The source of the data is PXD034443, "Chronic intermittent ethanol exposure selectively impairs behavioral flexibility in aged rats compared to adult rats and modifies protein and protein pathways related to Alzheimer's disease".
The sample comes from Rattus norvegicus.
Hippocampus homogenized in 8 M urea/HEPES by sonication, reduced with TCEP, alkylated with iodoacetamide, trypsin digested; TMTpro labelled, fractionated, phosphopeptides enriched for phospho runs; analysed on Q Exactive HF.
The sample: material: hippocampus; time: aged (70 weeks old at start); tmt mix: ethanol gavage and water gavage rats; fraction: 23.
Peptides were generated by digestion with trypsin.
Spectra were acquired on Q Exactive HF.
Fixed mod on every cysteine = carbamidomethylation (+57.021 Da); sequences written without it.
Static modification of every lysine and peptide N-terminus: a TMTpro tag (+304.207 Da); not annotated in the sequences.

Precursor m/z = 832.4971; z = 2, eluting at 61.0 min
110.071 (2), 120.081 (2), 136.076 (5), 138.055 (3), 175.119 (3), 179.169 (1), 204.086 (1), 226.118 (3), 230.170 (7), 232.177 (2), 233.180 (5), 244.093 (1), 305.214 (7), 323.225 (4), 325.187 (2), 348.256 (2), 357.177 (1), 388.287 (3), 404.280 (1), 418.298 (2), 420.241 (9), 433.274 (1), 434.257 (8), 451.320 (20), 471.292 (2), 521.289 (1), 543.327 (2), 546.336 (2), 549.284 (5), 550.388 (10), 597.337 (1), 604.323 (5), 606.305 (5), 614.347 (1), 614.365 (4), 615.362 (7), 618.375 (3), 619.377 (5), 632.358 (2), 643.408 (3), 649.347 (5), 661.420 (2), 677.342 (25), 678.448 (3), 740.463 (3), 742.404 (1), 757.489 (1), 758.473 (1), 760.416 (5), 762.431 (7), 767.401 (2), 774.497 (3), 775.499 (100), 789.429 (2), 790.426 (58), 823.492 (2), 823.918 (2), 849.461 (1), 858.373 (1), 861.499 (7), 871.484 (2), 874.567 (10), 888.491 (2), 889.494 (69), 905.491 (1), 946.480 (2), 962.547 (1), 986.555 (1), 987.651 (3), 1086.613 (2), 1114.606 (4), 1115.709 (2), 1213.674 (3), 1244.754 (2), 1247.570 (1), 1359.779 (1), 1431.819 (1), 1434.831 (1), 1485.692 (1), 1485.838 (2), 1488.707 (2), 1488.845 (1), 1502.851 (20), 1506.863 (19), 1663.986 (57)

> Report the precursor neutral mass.
Multiplying (m/z − 1.00728) by 2 gives a neutral mass of 1662.980 Da.

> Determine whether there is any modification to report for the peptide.
Modifications to report: none.

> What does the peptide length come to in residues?
Residue count: 10.

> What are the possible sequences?
DEGALVPQVK
Estimated probability: 0.99

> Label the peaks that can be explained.
y4 at 775.499 | b6 at 889.494 | b5 at 790.426 | precursor at 1663.986 | b4 at 677.342 | y1 at 451.320 | y2 at 550.388 | y5 at 874.567 | b1 at 420.241 | a6 at 861.499 | a5 at 762.431 | tag ion at 305.214 | b2 at 549.284 | a4 at 649.347 | b3 at 606.305 | b8 at 1114.606 | y9-NH3++ at 614.365 | int(PQ) at 226.118 | b9 at 1213.674 | y3 at 678.448 | y6 at 987.651 | int(VPQ) at 325.187 | y3-NH3 at 661.420 | precursor-H2O++ at 823.492 | y8 at 1115.709 | y9 at 1244.754 | a8 at 1086.613 | b6-H2O at 871.484 | a2 at 521.289 | y4-H2O at 757.489 | y4-NH3 at 758.473 | b7 at 986.555

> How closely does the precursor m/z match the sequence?
The calculated m/z comes out at 832.4974, for an error of -0.3 ppm.

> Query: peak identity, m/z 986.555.
The peak at m/z 986.555 is b7: the first 7 residues (DEGALVP), charge 1+.

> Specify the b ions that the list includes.
b1, b2, b3, b4, b5, b6, b7, b8 and b9.

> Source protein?
A-kinase anchor protein 1, mitochondrial (Akap1, O88884), residues 271 to 280.